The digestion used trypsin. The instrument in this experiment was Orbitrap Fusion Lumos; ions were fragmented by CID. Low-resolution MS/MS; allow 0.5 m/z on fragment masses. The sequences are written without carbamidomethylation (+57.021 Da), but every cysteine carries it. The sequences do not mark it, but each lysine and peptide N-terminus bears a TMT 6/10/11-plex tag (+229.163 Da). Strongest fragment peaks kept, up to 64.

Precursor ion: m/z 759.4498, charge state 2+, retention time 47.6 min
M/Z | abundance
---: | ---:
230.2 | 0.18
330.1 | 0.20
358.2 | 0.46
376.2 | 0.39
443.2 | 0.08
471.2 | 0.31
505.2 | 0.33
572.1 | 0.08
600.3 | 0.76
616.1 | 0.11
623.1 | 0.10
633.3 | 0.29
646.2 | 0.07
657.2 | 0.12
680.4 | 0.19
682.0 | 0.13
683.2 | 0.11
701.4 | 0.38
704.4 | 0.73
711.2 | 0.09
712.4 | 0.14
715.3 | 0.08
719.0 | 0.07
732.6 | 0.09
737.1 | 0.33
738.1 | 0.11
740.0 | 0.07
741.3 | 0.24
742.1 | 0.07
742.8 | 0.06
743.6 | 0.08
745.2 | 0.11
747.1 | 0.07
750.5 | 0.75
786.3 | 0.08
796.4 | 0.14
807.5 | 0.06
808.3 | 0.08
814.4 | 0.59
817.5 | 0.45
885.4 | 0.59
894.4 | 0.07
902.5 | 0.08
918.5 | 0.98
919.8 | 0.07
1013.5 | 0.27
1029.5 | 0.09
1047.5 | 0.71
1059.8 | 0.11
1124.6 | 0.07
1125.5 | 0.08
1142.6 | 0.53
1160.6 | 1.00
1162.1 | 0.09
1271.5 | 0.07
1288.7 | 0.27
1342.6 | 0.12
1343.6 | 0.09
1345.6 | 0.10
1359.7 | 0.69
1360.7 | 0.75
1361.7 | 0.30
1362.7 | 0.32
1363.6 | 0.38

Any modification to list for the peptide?
No.

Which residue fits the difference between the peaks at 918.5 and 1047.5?
The match is glutamate (E): gap 129.0, residue mass 129.0.

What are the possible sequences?
QLETLAQEK (99%)

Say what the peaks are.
[(376.2, "y1"), (505.2, "y2"), (633.3, "y3"), (704.4, "y4"), (817.5, "y5"), (918.5, "y6"), (1047.5, "y7"), (1160.6, "y8"), (358.2, "b1"), (471.2, "b2"), (600.3, "b3"), (701.4, "b4"), (814.4, "b5"), (885.4, "b6"), (1013.5, "b7"), (1142.6, "b8"), (1029.5, "y7-H2O"), (796.4, "b5-H2O"), (1124.6, "b8-H2O"), (1125.5, "b8-NH3"), (330.1, "a1"), (443.2, "a2"), (750.5, "precursor-H2O++")]

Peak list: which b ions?
b1, b2, b3, b4, b5, b6, b7 and b8.